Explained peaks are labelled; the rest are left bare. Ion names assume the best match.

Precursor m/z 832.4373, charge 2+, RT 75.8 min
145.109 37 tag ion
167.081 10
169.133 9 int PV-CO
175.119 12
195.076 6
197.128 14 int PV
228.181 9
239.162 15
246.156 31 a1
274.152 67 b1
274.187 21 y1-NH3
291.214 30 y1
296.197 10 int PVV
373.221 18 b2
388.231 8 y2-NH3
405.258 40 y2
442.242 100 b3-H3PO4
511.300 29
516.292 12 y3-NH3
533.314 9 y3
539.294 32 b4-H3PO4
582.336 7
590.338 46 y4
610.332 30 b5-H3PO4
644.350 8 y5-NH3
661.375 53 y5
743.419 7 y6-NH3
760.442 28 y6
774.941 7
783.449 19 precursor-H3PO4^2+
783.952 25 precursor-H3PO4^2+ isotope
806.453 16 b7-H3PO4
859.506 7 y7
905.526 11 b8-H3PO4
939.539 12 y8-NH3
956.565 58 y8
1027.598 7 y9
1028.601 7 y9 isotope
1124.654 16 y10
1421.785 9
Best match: (+144.10)-EVS(+79.97)PAPVVAGQNK(+144.10) 0.99
Elemental formula: C64[13C]6H119N18[15N]2O24P
Bonds covered: 12 of 12
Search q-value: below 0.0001
Neutral mass: 1662.860 Da
Residues the ladder does not order: none

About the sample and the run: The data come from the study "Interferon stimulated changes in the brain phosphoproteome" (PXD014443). The specimen is from Mus musculus. Recorded for this sample: material: primary astrocytes; extract: singly phosphorylated peptides; fraction: 2. Peptides were produced with trypsin as the protease. The spectra were recorded on Q Exactive.